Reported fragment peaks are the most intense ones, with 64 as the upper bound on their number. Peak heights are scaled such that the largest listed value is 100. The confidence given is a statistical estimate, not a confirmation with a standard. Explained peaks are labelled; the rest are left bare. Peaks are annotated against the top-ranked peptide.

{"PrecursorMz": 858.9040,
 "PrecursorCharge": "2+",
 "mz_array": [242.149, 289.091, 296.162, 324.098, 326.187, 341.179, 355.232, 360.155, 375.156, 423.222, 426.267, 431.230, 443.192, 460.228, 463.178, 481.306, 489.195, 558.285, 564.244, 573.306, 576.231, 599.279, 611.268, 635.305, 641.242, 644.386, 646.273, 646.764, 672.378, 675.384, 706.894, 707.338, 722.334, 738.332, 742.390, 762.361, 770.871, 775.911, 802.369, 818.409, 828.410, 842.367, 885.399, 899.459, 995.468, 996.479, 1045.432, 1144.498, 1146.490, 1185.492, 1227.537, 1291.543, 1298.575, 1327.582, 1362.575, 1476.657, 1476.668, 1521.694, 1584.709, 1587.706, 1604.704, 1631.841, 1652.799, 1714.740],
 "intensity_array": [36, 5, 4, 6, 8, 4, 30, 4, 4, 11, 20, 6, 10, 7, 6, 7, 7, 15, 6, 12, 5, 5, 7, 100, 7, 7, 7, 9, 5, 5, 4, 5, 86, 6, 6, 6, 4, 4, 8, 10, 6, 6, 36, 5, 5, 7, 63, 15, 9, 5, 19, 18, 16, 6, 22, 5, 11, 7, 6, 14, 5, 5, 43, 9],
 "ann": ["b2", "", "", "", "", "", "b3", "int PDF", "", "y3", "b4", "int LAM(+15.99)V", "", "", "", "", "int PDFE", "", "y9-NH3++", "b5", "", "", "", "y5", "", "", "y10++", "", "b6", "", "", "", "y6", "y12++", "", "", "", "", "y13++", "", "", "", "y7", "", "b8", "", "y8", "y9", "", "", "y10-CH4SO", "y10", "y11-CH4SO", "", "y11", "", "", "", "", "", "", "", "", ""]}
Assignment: IQLAM(+15.99)VC(+57.02)YSPDFEK
Chance of being right: 0.99
Runners-up: none in contention
Mods: oxidation on M5 and carbamidomethylation on C7
Elemental formula: C76H117N17O24S2
Explained intensity: 63%
From protein: Glutathione S-transferase Mu 2 (Gstm2, P15626)
Residues: 109-122
Taxon: Mus musculus
Order taken from the database: P10-D11, F12-K14

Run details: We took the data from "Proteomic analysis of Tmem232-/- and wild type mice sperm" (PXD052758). The material is from Mus musculus. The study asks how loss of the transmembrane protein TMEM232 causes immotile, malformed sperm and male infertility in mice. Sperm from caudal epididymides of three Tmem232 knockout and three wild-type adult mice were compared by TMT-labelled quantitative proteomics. Experimental condition: material: sperm from caudal epididymis; time: 8 weeks old; multiplexed genotypes: Tmem232 knockout and wild type. Proteins were digested with trypsin. The mass spectrometer used for acquisition was timsTOF Pro. Multiply charged fragments may be listed at their singly charged m/z, since the data were charge-deconvoluted.